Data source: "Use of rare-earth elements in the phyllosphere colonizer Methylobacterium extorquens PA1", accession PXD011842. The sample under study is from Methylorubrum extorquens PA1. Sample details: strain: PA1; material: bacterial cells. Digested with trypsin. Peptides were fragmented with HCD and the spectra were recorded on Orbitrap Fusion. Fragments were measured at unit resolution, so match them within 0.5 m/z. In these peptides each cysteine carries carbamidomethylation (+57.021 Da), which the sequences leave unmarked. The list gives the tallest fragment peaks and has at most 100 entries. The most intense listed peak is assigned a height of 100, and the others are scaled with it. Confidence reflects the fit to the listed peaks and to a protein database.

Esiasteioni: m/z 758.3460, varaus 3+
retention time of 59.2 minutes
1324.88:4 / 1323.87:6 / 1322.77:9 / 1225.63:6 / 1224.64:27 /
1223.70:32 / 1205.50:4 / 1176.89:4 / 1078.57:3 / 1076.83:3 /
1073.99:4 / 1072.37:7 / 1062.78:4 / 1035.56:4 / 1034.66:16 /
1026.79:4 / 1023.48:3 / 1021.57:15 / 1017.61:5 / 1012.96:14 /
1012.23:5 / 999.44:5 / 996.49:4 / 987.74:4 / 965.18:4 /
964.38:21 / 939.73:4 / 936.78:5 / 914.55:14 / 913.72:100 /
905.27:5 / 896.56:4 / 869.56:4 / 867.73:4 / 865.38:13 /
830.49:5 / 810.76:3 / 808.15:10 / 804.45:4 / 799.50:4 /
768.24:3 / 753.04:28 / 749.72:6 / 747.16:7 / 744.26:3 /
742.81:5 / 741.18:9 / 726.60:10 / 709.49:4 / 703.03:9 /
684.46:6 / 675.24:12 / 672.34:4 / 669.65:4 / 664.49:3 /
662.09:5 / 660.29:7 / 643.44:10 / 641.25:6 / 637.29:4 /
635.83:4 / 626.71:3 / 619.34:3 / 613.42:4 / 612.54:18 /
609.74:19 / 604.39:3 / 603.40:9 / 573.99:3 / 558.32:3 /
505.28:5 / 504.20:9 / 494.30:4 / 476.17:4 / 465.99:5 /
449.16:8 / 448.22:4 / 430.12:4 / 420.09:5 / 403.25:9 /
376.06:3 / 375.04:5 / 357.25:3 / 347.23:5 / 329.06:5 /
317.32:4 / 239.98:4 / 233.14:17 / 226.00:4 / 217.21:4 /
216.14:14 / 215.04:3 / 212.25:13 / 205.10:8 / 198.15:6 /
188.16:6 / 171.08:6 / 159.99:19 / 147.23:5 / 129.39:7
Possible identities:
* MTNTPNYEVPTEMRDFAEK	99%
Mods: none
Molecular formula: C97H149N25O34S2
Monoisotopic mass: 2272.0140 Da
Backbone bonds with an ion: 11 of 18
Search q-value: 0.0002
Measured neutral mass: 2272.016 Da
Peaks accounted for: {"y1 +K": 147.23, "y4 +FAE": 494.30, "y7 +MRD": 896.56, "y10 +PTE": 1223.70, "y10++": 612.54, "y11 +V": 1322.77, "y11++": 662.09, "y12++ +E": 726.60, "y13++ +Y": 808.15, "y14++ +N": 865.38, "y15++ +P": 913.72, "y16+++ +T": 643.44, "b2 +MT": 233.14, "b4 +NT": 448.22, "b7-H2O": 804.45, "a2": 205.10, "y10-H2O++ or y15-H2O+++": 603.40, "y15+++ or y5": 609.74, "y16++ or b16++": 964.38, "y10 13C": 1224.64, "y11 13C": 1323.87}